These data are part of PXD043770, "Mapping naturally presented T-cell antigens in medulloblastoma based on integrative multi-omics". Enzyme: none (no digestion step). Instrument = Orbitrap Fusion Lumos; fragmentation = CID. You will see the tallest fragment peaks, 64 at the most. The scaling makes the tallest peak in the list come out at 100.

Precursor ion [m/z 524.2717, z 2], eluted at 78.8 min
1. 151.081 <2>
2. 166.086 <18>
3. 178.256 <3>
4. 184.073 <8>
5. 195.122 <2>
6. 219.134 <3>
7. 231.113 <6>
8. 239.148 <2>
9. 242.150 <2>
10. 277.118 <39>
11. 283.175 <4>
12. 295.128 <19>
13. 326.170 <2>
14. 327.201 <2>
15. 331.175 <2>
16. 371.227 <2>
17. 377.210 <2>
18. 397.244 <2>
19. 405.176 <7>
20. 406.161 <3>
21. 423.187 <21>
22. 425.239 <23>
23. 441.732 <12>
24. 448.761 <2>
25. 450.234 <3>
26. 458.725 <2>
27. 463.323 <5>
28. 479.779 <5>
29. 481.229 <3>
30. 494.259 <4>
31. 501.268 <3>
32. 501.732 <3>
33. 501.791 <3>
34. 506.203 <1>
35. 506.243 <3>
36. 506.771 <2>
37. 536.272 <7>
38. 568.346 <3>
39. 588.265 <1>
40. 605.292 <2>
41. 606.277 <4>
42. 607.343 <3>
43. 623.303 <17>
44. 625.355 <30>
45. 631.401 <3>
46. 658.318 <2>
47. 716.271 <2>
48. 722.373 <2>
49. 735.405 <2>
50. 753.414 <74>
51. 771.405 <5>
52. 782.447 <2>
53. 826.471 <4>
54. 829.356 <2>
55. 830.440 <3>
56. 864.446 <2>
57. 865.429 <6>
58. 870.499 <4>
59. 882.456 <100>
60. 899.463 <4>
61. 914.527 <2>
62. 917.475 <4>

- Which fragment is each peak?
  166.09 (y1); 295.13 (y2); 423.19 (y3); 536.27 (y4); 623.30 (y5); 722.37 (y6); 326.17 (b3); 425.24 (b4); 625.36 (b6); 753.41 (b7); 882.46 (b8); 277.12 (y2-H2O); 405.18 (y3-H2O); 406.16 (y3-NH3); 605.29 (y5-H2O); 606.28 (y5-NH3); 494.26 (b5-H2O); 607.34 (b6-H2O); 735.41 (b7-H2O); 864.45 (b8-H2O); 865.43 (b8-NH3); 397.24 (a4); 242.15 (int(LQ))

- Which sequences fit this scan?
  LPDVSLQEF
Chance of being right: 98%

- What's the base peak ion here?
  The ion b8 gives the peak at m/z 882.456; it corresponds to the first 8 residues (LPDVSLQE), charge 1+.

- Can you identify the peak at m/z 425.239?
  Peak m/z 425.239 -> b4: the first 4 residues (LPDV), charge 1+.